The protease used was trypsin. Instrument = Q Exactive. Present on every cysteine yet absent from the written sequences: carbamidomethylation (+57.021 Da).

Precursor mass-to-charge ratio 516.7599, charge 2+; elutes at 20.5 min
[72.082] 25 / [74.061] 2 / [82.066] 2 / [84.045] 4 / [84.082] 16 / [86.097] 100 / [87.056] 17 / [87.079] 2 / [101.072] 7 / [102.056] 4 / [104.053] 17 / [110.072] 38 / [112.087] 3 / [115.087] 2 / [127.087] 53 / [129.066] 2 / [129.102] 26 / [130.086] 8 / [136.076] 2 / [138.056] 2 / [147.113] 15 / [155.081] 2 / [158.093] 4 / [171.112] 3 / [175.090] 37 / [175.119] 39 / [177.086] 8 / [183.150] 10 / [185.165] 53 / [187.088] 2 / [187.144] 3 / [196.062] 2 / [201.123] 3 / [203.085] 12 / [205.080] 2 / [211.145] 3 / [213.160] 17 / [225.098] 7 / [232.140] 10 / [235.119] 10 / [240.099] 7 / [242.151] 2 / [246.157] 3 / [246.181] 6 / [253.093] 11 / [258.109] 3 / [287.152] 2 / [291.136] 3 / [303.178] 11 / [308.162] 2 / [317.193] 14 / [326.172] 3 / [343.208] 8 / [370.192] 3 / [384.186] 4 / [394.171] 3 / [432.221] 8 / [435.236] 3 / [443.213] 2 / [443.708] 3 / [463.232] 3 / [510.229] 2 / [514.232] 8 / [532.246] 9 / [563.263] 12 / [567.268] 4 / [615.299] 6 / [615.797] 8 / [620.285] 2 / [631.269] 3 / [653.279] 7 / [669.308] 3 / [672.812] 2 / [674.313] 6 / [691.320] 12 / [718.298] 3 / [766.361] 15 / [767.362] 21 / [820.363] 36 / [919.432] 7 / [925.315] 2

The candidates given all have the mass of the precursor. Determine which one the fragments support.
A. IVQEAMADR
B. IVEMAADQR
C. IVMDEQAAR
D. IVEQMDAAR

Final answer: D, IVEQMDAAR.

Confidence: very strong, 99%
Fragment matches: {"175.119": "y1", "246.157": "y2", "317.193": "y3", "432.221": "y4", "563.263": "y5", "691.320": "y6", "820.363": "y7", "919.432": "y8", "213.160": "b2", "158.093": "y1-NH3", "185.165": "a2", "240.099": "internal-EQ-H2O", "258.109": "internal-EQ", "72.082": "imm(V)", "84.045": "imm(E-H2O)", "86.097": "imm(L/I)", "101.072": "imm(Q)", "102.056": "imm(E)", "104.053": "imm(M)", "112.087": "imm(R-NH3)"}